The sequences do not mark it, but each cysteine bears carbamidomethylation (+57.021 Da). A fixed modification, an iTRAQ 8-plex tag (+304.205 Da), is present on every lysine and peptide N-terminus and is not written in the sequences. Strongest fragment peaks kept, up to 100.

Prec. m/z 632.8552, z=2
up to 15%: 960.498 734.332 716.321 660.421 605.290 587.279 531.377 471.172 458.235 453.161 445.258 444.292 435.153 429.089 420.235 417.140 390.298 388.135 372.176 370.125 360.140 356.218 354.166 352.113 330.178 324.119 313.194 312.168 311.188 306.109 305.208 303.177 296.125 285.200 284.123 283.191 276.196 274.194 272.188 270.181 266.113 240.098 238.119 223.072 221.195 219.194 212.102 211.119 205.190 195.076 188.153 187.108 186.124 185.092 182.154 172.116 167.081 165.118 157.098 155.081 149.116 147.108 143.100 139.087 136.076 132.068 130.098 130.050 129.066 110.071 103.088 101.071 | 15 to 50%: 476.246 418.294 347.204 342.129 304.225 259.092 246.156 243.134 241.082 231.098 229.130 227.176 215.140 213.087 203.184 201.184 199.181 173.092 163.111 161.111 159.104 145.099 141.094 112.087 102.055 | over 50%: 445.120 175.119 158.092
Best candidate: LIEEETAR (prob. 99%)
Mods: only the fixed ones | Calculated mass: 1263.6977 Da | Intensity explained: 36% | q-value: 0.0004 | Precursor neutral mass: 1263.696 Da | Residues whose order the peaks leave open: none
Peak annotations: y1+ 175.119; y1-NH3+ 158.092; b1+ 418.294; immonium E 102.055; y3+ 347.204; y2-NH3+ 229.130; y2+ 246.156; internal-EET-H2O 342.129; immonium R-NH3 112.087; y4+ 476.246; y3-NH3+ 330.178; y5+ 605.290; a1+ 390.298; b2+ 531.377; intact tag 305.208; internal-IEE 372.176; internal-EEE-H2O 370.125; b3+ 660.421; internal-EEE 388.135; y6+ 734.332; y4-H2O+ 458.235; internal-EET 360.140; y6-H2O+ 716.321; y5-H2O+ 587.279; internal-IEE-H2O 354.166

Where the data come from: Derived from Rattus rattus. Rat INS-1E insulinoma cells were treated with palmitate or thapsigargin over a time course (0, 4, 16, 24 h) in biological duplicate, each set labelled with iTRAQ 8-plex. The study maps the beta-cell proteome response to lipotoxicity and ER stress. Recorded for this sample: material: INS-1E insulinoma cells; strain: INS-1E. Digest: trypsin. Mass spectrometer: LTQ Orbitrap Velos. Fragmentation method: HCD.